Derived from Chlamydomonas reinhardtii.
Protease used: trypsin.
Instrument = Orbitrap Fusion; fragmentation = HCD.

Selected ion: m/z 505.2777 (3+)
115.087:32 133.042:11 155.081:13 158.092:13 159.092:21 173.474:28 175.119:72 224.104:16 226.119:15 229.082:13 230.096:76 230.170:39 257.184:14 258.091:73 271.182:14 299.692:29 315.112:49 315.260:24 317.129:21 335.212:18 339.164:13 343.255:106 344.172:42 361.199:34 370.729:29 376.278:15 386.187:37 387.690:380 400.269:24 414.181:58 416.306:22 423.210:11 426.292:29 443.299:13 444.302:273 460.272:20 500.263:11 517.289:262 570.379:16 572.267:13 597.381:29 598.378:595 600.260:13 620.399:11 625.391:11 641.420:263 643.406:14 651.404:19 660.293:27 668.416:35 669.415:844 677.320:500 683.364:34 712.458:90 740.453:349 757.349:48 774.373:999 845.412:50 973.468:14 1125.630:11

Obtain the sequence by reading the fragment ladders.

The precursor appears at m/z 505.2777 with charge 3+; its neutral mass is 1512.811 Da.

y ladder from the C-terminus, baseline water + proton = 19.018:
y1 175.119: +156.101 = R
y2 361.199: +186.080 = W
y3 460.272: +99.073 = V
y4 517.289: +57.017 = G
y5 677.320: +160.031 = C(+57.02)
y6 774.373: +97.053 = P
y7 845.412: +71.039 = A
y? 973.468: +128.056 = a gap that may be Q, or A + G (this step gives no order)
Beyond the last y ion, up to the whole peptide (MH+): 540.35 = unidentified residues

Beginning at a proton (1.007), read the b ions from the N-terminus:
b1 343.255: +342.248 = L/I with the terminal +229.16
b2 444.302: +101.047 = T
b4 598.378: +154.076 = a gap that may be G + P (this step gives no order)
b5 669.415: +71.037 = A
b6 740.453: +71.038 = A

Between the cleavages of b 444.302 and y 973.468, by the precursor mass: 97.06 = P
Between the cleavages of b 598.378 and y 973.468, by the precursor mass: 57.02 = G

The matched sequence, [TMT6plex]-LTPGAAPC[Carbamidomethyl]GVWR, has a theoretical mass of 1512.807 Da. These steps cannot tell L from I.

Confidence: secure
Ion assignments: 133.042 = imm(C(cam)); 155.081 = int(PG); 158.092 = y1-NH3; 159.092 = imm(W); 175.119 = y1; 226.119 = int(PGA); 230.096 = int(PC[Carbamidomethyl]-CO); 230.170 = cleaved tag; 258.091 = int(PC[Carbamidomethyl]); 315.112 = int(PC[Carbamidomethyl]G); 315.260 = a1; 317.129 = int(C[Carbamidomethyl]GV); 339.164 = y5++; 343.255 = b1; 344.172 = y2-NH3; 361.199 = y2; 387.690 = y6++; 414.181 = int(PC[Carbamidomethyl]GV); 416.306 = a2; 423.210 = y7++; 426.292 = b2-H2O; 444.302 = b2; 460.272 = y3; 500.263 = y4-NH3; 517.289 = y4; 570.379 = a4; 598.378 = b4; 600.260 = int(PC[Carbamidomethyl]GVW); 641.420 = a5; 651.404 = b5-H2O; 660.293 = y5-NH3; 669.415 = b5; 677.320 = y5; 712.458 = a6; 740.453 = b6; 757.349 = y6-NH3; 774.373 = y6; 845.412 = y7; 973.468 = y9